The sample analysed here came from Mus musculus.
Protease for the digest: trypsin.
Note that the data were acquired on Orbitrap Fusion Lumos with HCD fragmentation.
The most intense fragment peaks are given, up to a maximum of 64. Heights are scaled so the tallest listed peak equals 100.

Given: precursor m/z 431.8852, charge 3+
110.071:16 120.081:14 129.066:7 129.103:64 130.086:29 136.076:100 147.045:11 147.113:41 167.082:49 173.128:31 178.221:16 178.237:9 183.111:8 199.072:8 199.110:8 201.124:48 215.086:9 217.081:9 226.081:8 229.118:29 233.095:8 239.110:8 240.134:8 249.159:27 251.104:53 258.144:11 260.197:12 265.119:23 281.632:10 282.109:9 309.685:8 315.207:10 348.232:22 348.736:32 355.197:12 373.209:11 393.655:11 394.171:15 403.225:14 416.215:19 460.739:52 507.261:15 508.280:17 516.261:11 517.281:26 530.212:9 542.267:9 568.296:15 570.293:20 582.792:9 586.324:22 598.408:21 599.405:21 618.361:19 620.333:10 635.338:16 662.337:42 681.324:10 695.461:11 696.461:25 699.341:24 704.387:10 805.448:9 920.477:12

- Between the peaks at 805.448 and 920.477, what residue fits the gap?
  Gap of 115.029 observed, consistent with residue mass 115.027 for aspartate (D).

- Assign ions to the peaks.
  - y(1) +K, 147.113
- y(2) +L, 260.197
- y(6), 704.387
- y(7) +T, 805.448
- y(7)^2+, 403.225
- y(8) +D, 920.477
- y(8)^2+, 460.739
- y(9)^2+ +L, 517.281
- y(10)^2+ +M, 582.792
- y(1)-H2O, 129.103
- y(1)-NH3, 130.086
- y(9)-H2O^2+, 508.280
- a(2), 233.095

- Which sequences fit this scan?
  EMLDTNKDSLK
How sure: 0.99

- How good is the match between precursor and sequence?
  The calculated m/z equals 431.8833; accordingly, the error equals +4.3 ppm.

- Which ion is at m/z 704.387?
  m/z 704.387 is identified as y(6), representing the last 6 residues (NKDSLK), charge 1+.

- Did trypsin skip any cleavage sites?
  Missed cleavage count: 1; located after K7.